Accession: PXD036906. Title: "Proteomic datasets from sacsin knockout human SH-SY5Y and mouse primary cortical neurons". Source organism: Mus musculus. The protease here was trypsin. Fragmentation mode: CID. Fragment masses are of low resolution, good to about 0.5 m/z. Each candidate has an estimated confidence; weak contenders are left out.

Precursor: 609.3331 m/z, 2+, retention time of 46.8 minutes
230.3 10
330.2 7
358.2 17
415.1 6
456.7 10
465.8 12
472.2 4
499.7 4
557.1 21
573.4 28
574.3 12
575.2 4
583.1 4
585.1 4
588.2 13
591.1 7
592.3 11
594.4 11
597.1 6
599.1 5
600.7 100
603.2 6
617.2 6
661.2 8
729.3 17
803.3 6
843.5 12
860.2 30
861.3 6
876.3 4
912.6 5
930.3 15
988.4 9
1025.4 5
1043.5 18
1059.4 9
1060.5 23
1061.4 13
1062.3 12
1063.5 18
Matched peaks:
y5: 617.2
y6 +W: 803.3
y7 +G: 860.2
b1 +(+229.16)-Q: 358.2
b2 +G: 415.1
b4 +WQ: 729.3
b5 +N: 843.5
b6 +S: 930.3
b7 +I: 1043.5
y4-NH3: 472.2
b3-H2O: 583.1
b7-H2O: 1025.4
a1: 330.2
a3: 573.4
parent-H2O++: 600.7
y7 isotope: 861.3
Top candidate: (+229.16)-QGWQNSIR
Posterior probability: 99%
Mods: a TMT 6/10/11-plex tag on the N-terminus; Elemental formula: C50[13C]4H85N16[15N]O15; Theoretical neutral mass: 1216.6516 Da; Intensity explained: 54%; Bond coverage: 7 of 7; Order taken from the database: none